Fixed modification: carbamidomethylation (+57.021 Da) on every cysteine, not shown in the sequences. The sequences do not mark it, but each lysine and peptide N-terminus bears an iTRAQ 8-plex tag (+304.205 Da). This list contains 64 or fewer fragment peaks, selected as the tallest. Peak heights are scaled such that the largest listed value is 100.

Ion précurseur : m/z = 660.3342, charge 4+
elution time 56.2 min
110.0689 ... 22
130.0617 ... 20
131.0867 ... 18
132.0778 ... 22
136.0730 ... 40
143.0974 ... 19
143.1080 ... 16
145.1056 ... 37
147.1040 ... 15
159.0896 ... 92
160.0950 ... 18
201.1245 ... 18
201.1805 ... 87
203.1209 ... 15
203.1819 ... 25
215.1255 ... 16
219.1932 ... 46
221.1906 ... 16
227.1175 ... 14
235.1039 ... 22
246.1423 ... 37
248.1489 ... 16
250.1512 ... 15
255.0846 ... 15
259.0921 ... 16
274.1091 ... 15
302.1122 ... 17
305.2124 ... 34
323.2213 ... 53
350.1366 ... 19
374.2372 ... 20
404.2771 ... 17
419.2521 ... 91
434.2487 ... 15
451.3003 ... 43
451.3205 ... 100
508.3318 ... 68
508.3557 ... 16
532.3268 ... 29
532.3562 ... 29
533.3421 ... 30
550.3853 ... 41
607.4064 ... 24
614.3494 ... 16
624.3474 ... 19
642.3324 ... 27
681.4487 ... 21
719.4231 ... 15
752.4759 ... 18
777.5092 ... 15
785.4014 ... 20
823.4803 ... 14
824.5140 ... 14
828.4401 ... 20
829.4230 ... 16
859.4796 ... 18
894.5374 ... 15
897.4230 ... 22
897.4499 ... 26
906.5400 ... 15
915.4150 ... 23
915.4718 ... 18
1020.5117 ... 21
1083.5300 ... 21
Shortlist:
1) SYSAN[Deamidated]SVSFFSDFAAAMVK (prob. 0.50)
2) SYSANSVSFFSDFAAAMVK at M+1 (prob. 0.15)
3) something unlisted (prob. 0.35)
Peak labels (top candidate): 136.07 (imm Y); 305.21 (tag ion); 451.32 (y_1); 550.39 (y_2); 614.35 (a_3); 642.33 (b_3); 752.48 (y_4); 894.54 (y_6); 897.42 (b_6-H2O); 897.45 (y_14-NH3++); 1083.53 (b_8-H2O)

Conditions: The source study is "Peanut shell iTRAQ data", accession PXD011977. The sample originates from Arachis hypogaea. Experimental condition: run type: fraction series; material: shell; extract: high-pH reversed-phase peptide fraction; itraq channels: mixed treatment conditions. The sample was digested using trypsin. Note that the instrument was TripleTOF 5600.